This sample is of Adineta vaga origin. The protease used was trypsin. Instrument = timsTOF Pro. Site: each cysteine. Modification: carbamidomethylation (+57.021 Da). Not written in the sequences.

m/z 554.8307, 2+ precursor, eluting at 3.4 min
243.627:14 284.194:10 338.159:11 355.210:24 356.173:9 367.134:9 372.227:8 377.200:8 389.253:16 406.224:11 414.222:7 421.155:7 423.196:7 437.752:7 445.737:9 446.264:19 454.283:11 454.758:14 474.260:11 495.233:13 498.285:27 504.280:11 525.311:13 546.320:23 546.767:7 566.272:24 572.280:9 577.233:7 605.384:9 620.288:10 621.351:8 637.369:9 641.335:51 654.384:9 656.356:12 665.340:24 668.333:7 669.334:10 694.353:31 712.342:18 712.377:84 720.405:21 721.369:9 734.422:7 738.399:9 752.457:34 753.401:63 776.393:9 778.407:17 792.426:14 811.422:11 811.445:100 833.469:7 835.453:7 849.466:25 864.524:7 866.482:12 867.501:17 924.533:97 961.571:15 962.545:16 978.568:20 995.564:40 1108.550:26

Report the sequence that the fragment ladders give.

The uncharged mass of the precursor at m/z 554.8307 (2+) is 1107.647 Da.

y ions read from the C-terminal end; the starting point is water plus a proton (19.018):
y? 389.253: +370.235 = unidentified residues
y? 504.280: +115.027 = D
y? 641.335: +137.055 = H
y? 712.377: +71.042 = A
y? 811.445: +99.068 = V
y? 924.533: +113.088 = L/I
y? 995.564: +71.031 = A
Step from the last y ion to MH+: 113.09 = L/I

The b ions, taken from the N-terminus, build up from a proton (1.007):
b? 605.384: +604.377 = unidentified residues
b? 720.405: +115.021 = D
b? 962.545: +242.140 = a gap that may be E + L/I, or K + N (this step gives no order)
Last b ion to MH+ minus water: 128.10 = K

These singly charged ions give only part of the sequence: LALVAHD{242.140}K. L stands for leucine or isoleucine, which have the same mass.

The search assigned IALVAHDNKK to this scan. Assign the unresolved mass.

- NK: calculated 242.138, observed 242.140
Its calculated mass is 1107.640 Da, and the precursor gives 1107.647.

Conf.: 90%
Lower-ranked matches: IAIVAHDNKK, probability 10%
Assigned peaks for the leading candidate: HDN internal (367.13), y3-NH3 (372.23), y3 (389.25), y7 2+ (406.22), HDNK internal (495.23), y9 2+ (498.29), y4 (504.28), precursor-NH3 2+ (546.32), b6 (605.38), y5 (641.34), y6 (712.38), b7 (720.41), y7 (811.45), y8 (924.53), b9 (962.55), y9 (995.56)